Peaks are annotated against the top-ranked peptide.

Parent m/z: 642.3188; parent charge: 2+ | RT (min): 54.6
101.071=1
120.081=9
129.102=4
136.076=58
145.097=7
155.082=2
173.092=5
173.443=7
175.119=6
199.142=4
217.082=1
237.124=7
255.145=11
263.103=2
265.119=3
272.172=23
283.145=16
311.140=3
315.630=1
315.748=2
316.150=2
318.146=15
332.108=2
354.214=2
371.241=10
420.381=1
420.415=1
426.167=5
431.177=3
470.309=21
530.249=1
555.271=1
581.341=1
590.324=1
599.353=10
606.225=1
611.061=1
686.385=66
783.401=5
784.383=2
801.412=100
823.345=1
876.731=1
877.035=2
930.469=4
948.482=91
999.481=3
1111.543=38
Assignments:
m/z 175.119: y1
m/z 272.172: y2
m/z 371.241: y3
m/z 470.309: y4
m/z 599.353: y5
m/z 686.385: y6
m/z 801.412: y7
m/z 948.482: y8
m/z 1111.543: y9
m/z 173.092: b2
m/z 255.145: y2-NH3
m/z 354.214: y3-NH3
m/z 581.341: y5-H2O
m/z 783.401: y7-H2O
m/z 784.383: y7-NH3
m/z 930.469: y8-H2O
m/z 155.082: b2-H2O
m/z 318.146: b3-H2O
m/z 145.097: a2
m/z 217.082: int. SE
m/z 237.124: int. TY-CO
m/z 263.103: int. FD
m/z 265.119: int. TY
m/z 283.145: int. YF-CO
m/z 311.140: int. YF
m/z 316.150: int. SEV
m/z 332.108: int. DSE
m/z 426.167: int. YFD
m/z 431.177: int. DSEV
m/z 120.081: imm(F)
m/z 136.076: imm(Y)
Top candidate: ATYFDSEVVPR, high
Modified residues: none | Elemental formula: C58H86N14O19 | Precursor error: +2.9 ppm | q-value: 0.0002 | Protein match: Bifunctional heparan sulfate N-deacetylase/N-sulfotransferase 2 (NDST2, P52849) | Position in protein: 677-687 | Organism: Homo sapiens | Precursor neutral mass: 1282.623 Da | Stretches of unproven order: A1-T2

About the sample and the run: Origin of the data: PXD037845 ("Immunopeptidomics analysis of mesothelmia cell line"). The origin of the sample is Homo sapiens. Take into account that no protease digestion was applied to these peptides. The experiment used Orbitrap Fusion as its mass spectrometer.